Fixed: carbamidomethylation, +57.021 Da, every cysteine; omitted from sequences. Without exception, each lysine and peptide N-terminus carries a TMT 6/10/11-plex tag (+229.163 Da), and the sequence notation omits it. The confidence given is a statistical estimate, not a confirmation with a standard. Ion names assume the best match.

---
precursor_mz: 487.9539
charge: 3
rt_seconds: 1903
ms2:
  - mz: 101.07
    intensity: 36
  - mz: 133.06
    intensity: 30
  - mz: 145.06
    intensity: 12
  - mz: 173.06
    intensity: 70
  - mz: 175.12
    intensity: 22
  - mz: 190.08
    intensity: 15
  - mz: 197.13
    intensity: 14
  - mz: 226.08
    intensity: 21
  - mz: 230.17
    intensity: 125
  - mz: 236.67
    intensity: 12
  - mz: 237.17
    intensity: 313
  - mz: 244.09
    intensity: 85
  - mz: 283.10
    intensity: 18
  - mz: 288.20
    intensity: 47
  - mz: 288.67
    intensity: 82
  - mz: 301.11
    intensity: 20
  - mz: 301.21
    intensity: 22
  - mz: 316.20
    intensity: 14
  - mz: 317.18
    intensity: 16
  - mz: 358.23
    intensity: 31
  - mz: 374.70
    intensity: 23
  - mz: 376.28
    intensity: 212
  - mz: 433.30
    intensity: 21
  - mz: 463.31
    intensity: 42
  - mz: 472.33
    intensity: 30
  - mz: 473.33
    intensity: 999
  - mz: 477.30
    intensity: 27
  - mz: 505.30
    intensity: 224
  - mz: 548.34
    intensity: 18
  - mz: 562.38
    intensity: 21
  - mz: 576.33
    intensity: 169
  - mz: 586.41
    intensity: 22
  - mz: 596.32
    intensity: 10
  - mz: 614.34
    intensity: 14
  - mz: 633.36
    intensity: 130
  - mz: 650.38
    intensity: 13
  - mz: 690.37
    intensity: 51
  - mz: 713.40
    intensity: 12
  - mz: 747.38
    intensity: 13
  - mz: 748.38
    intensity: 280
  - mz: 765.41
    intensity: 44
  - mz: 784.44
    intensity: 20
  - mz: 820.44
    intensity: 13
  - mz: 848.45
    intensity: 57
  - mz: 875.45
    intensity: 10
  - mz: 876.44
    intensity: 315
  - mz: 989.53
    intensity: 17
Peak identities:
ion	m/z
y1+ +K	376.28
y2+ +P	473.33
y2++	237.17
y3+ +I	586.41
b1+ +A	301.21
b2+ +G	358.23
b3+ +F	505.30
b4+ +A	576.33
b5+ +G	633.36
b6+ +D	748.38
b7+ +Q	876.44
b8+ +I	989.53
a3+	477.30
a4+	548.34
a7+	848.45
int(GD-CO)	145.06
int(GD)	173.06
int(DQ)	244.09
int(GDQ)	301.11
immonium Q	101.07
whole tag	230.17
Candidate peptides:
1) AGFAGDQIPK - 99%
PTMs: only the fixed ones
Formula: C61[13C]8H110N14[15N]2O18
Monoisotopic mass: 1460.8393 Da
Explained intensity: 84%
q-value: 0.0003
Precursor neutral mass: 1460.840 Da
Order not fixed by the main ion series: none

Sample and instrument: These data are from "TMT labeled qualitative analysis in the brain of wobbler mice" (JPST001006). Sampled organism(s): Mus musculus. Recorded for this sample: material: brain; tmt mix: wobbler and wild type; fraction: 12. The digest was prepared with trypsin. Instrument for these spectra: Q Exactive.